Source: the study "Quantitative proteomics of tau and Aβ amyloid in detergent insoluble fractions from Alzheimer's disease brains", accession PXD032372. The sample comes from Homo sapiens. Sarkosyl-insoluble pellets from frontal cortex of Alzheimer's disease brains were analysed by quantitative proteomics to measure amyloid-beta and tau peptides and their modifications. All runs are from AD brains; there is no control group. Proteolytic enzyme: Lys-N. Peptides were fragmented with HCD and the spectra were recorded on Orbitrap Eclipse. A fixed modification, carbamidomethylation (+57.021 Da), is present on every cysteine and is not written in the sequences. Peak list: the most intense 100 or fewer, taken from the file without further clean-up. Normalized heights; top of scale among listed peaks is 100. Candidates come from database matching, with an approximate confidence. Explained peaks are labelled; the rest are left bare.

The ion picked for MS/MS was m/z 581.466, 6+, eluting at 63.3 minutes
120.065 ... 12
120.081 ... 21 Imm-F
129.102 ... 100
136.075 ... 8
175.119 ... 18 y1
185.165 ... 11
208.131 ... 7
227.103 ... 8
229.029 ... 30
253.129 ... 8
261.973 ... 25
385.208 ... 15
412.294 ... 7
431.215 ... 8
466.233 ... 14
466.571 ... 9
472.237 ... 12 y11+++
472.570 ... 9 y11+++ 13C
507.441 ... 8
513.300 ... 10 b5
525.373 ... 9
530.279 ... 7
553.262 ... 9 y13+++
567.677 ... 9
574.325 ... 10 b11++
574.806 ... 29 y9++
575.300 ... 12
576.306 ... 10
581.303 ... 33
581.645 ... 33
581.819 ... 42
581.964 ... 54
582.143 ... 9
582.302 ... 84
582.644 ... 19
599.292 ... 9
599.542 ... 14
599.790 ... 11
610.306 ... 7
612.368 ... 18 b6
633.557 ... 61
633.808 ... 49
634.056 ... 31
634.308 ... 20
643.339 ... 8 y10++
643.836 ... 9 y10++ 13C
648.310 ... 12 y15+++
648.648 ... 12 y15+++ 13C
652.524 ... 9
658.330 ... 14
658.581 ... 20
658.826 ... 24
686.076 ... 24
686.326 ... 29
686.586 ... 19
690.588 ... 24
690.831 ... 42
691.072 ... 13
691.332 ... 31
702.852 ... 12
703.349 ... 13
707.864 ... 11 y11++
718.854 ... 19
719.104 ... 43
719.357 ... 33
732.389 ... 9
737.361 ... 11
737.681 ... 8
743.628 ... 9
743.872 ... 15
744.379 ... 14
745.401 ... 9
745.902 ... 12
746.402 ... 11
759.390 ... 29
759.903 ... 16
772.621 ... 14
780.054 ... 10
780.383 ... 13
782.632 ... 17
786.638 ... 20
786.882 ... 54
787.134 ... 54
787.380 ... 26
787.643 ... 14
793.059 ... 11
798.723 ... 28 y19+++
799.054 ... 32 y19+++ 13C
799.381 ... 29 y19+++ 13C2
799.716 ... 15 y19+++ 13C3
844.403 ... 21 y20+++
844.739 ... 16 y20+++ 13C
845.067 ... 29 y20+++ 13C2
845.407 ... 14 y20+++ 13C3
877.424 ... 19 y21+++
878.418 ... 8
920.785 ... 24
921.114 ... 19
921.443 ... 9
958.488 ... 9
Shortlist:
- KVLGDVIEVHGKHEERQDEHGFISREFHR (0.90)
Mods: none; Molecular formula: C152H235N49O46; Theoretical neutral mass: 3482.7556 Da; Share of listed intensity explained: 20%; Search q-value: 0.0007; Protein match: Alpha-crystallin B chain (CRYAB, P02511); Position in protein: 92-120; Organism: Homo sapiens; Order not fixed by the main ion series: K1-D5, I7-E8, K12-E14, E15-R16, Q17-D18, G21-H28